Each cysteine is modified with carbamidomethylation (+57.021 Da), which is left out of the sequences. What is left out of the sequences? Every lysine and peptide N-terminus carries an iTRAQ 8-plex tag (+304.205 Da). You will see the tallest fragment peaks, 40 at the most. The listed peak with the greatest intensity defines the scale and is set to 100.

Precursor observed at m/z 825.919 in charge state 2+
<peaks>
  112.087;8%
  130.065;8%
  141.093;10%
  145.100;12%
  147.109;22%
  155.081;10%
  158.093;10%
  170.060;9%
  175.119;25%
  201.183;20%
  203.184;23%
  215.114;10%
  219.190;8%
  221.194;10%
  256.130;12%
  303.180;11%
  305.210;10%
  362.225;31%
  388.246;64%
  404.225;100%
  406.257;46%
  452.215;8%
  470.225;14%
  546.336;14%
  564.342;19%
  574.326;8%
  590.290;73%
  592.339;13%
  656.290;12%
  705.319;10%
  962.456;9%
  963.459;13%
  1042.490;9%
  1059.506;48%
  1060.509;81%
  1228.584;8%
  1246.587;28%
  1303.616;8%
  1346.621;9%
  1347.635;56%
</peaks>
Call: TWPGTVDADTAGR (99%)
Mods: only the fixed ones | Chemical formula: C64[13C]7H111N20[15N]O24 | Theoretical neutral mass: 1649.8316 Da | Cleavages seen: 8 of 12 | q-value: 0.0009 | Residues the ladder does not order: G4-V6, A8-D9, A11-G12
Explained peaks: y1 175.12, y3 303.18, y4 404.23, y6 590.29, y7 705.32, y10 962.46, y11 1059.51, b1 406.26, b2 592.34, y1-NH3 158.09, y2-NH3 215.11, y11-NH3 1042.49, b2-H2O 574.33, a2 564.34, PG internal 155.08, PGT internal 256.13, PGTVD internal 470.23, Imm-R-NH3 112.09

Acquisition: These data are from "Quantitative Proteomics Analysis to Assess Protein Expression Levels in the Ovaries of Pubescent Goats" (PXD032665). Origin (species): Capra hircus. Experimental condition: strain: Anhui white goat; material: ovary; itraq mix: prepubertal and pubertal ovaries. Proteolytic enzyme: trypsin. What were the spectra measured on? Q Exactive HF.